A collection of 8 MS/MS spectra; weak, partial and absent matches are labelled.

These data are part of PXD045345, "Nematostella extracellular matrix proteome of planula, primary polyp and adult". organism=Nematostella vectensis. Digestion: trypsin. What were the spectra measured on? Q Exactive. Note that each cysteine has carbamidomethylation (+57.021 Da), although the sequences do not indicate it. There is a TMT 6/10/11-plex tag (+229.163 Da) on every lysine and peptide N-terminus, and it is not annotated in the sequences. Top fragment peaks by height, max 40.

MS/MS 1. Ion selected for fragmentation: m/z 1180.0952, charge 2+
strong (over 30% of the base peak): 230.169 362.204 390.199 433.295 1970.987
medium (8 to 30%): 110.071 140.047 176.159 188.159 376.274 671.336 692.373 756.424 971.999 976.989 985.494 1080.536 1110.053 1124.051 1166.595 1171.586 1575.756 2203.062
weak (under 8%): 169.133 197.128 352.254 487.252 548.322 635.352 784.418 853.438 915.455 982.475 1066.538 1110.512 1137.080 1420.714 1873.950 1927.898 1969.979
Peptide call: unidentified
Observed mass: 2358.176 Da

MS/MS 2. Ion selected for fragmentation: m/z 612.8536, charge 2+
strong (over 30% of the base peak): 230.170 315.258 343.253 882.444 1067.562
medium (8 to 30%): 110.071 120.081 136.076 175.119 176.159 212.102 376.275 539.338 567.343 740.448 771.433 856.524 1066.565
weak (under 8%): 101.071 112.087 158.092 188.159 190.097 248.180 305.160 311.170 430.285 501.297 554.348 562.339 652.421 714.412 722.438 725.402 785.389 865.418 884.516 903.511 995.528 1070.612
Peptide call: IPNVSYFR
Confidence in the match: highly likely, 95%
Next best: none found
Backbone bonds with an ion: 6 of 7
Observed mass: 1223.693 Da
Assignments: 175.119 y_1 | 785.389 y_6 | 882.444 y_7 | 343.253 b_1 | 554.348 b_3 | 740.448 b_5 | 903.511 b_6 | 158.092 y_1-17 | 305.160 y_2-17 | 865.418 y_7-17 | 722.438 b_5-18 | 315.258 a_1 | 212.102 int(PN) | 311.170 int(PNV) | 112.087 immonium R-17 | 120.081 immonium F | 136.076 immonium Y | 230.170 tag ion

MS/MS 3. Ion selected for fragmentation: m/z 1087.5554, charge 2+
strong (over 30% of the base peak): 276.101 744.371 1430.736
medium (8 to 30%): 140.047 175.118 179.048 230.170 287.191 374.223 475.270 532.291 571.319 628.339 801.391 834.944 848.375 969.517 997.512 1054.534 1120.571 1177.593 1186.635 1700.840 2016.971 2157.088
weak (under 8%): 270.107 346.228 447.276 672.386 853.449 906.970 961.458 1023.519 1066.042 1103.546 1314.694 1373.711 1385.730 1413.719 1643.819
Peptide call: no confident match
Observed mass: 2173.096 Da

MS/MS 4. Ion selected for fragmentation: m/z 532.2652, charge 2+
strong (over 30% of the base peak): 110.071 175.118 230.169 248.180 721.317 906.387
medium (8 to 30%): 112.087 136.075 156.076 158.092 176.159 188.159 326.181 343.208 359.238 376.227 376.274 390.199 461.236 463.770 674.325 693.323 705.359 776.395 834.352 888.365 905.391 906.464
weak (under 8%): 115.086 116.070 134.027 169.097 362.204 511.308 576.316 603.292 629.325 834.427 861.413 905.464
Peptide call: no reliable match
Observed mass: 1062.516 Da

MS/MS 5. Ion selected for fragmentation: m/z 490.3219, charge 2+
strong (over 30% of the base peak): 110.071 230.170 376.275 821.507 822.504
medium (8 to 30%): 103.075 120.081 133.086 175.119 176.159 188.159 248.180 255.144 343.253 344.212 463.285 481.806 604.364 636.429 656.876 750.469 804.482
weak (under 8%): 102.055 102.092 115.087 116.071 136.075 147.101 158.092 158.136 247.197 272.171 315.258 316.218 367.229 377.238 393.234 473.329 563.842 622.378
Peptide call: no peptide assigned
Observed mass: 978.629 Da

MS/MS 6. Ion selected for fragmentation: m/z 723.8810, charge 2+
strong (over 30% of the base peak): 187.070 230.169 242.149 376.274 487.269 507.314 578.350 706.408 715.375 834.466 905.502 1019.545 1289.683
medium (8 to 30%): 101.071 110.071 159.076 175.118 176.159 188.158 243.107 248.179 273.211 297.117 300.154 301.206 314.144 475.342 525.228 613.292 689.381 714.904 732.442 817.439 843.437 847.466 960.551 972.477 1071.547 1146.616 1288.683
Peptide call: no peptide assigned
Observed mass: 1445.747 Da

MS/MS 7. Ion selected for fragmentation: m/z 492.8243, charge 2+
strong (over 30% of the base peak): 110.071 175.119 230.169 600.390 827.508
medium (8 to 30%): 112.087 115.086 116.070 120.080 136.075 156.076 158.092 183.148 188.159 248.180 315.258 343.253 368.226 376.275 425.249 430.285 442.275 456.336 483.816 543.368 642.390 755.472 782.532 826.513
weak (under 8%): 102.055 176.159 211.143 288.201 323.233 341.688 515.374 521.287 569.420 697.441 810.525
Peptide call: LSLGPIR
Confidence in the match: highly likely, 85%
Next best: something else - less likely, 15%
Backbone bonds with an ion: 6 of 6
Observed mass: 983.634 Da
Assignments: 175.119 y_1 | 288.201 y_2 | 442.275 y_4 | 642.390 y_6 | 343.253 b_1 | 430.285 b_2 | 543.368 b_3 | 600.390 b_4 | 697.441 b_5 | 810.525 b_6 | 158.092 y_1-17 | 368.226 y_3-17 | 425.249 y_4-17 | 315.258 a_1 | 515.374 a_3 | 782.532 a_6 | 483.816 parent-18^2 | 183.148 int(PI-28) | 211.143 int(PI) | 112.087 immonium R-17 | 230.169 tag ion

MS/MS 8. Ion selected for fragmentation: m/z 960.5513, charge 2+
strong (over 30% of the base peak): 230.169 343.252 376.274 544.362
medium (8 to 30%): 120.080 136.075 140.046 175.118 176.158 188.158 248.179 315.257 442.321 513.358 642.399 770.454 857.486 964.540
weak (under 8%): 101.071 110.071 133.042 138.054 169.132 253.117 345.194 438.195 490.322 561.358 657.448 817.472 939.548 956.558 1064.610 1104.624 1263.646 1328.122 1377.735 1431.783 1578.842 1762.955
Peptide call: LVAEQSVFCLPAK
Confidence in the match: almost certain, 99%
Next best: none found
Backbone bonds with an ion: 11 of 12
Observed mass: 1919.088 Da
Assignments: 376.274 y_1 | 544.362 y_3 | 657.448 y_4 | 817.472 y_5 | 964.540 y_6 | 343.252 b_1 | 442.321 b_2 | 513.358 b_3 | 642.399 b_4 | 770.454 b_5 | 857.486 b_6 | 956.558 b_7 | 1263.646 b_9 | 315.257 a_1 | 101.071 immonium Q | 120.080 immonium F | 133.042 immonium C(cam) | 230.169 tag ion